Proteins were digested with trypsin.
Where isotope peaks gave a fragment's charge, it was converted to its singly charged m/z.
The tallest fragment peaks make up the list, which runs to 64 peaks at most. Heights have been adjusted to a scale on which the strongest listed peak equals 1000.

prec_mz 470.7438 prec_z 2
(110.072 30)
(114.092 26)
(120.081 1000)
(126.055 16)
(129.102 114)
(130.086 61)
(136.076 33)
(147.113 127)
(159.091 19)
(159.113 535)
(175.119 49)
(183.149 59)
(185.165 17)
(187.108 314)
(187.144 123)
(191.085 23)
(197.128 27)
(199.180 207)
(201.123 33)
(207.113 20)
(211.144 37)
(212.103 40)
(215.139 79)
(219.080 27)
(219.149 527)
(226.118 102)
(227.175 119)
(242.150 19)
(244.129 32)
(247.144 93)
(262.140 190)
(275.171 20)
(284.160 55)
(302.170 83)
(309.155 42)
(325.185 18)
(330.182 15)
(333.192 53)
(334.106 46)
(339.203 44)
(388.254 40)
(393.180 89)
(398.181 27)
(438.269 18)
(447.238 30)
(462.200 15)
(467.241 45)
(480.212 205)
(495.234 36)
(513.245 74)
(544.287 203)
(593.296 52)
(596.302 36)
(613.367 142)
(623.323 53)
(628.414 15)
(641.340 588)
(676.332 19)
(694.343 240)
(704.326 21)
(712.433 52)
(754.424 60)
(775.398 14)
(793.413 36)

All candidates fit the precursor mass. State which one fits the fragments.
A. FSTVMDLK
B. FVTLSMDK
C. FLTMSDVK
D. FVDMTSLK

Candidate B. Looking at matched b and y ions, we get 2 for A, 8 for B, 2 for C and 4 for D.

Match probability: 99%
Fragment ions: 147.113 y1; 262.140 y2; 393.180 y3; 480.212 y4; 593.296 y5; 694.343 y6; 793.413 y7; 247.144 b2; 129.102 y1-H2O; 130.086 y1-NH3; 244.129 y2-H2O; 462.200 y4-H2O; 676.332 y6-H2O; 775.398 y7-H2O; 330.182 b3-H2O; 219.149 a2; 187.144 int TL-CO; 191.085 int SM-CO; 197.128 int TL-H2O; 201.123 int VT; 215.139 int TL; 219.080 int SM; 284.160 int TLS-H2O; 302.170 int TLS; 334.106 int SMD; 120.081 F immonium